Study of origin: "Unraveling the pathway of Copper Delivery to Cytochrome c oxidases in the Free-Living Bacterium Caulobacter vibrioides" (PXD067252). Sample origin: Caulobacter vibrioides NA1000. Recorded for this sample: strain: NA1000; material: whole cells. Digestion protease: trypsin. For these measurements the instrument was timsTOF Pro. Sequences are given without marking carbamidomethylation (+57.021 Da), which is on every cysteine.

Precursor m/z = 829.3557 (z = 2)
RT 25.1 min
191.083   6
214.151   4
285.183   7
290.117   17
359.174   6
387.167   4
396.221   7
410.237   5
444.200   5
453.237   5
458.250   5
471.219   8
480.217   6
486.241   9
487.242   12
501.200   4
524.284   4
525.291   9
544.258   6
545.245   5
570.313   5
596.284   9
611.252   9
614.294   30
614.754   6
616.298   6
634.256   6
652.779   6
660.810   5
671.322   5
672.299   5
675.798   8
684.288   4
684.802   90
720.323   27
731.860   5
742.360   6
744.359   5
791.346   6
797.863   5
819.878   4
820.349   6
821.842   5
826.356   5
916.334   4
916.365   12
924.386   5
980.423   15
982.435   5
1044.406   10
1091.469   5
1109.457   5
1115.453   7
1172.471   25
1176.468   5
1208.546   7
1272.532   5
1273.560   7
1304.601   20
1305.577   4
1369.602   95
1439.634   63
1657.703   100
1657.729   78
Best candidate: SMAPVGAGASM(+15.99)ADMM(+15.99)AK (tentative) / SMAPVGAGASM(+15.99)ADM(+15.99)MAK (tentative)
The doubt is over which residue is modified.
From protein: Translation initiation factor IF-2 (infB, Q9AC25)
Position in protein: 782-798
Annotated peaks (best match): 611.252 -> y(5), 916.365 -> y(8), 1044.406 -> y(10), 1115.453 -> y(11), 1172.471 -> y(12), 684.802 -> y(14)++, 1439.634 -> y(15), 720.323 -> y(15)++, 290.117 -> b(3), 387.167 -> b(4), 486.241 -> b(5), 614.294 -> b(7), 671.322 -> b(8), 742.360 -> b(9), 980.423 -> y(10)-CH4SO, 1304.601 -> y(14)-CH4SO, 675.798 -> y(14)-H2O++, 596.284 -> b(7)-H2O, 191.083 -> a(2), 359.174 -> a(4), 820.349 -> precursor-H2O++, 1657.703 -> precursor